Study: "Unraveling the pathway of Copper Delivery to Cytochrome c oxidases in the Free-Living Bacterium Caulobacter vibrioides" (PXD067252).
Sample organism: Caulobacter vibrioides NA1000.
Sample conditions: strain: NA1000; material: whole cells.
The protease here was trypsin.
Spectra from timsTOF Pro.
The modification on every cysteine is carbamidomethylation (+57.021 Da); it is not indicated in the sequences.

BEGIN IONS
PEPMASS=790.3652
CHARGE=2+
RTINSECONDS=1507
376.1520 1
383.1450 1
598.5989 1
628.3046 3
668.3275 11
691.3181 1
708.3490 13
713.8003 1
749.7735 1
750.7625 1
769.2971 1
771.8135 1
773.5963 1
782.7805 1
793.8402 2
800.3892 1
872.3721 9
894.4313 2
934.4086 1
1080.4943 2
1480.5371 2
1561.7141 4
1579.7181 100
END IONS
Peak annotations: 708.3490 is y(5) | 668.3275 is y(10)++ | 872.3721 is b(7) | 691.3181 is y(5)-NH3 | 934.4086 is y(7)-NH3 | 1579.7181 is prec | 376.1520 is internal DPY
Likeliest peptide: EDERVQDPYCLR
How sure: uncertain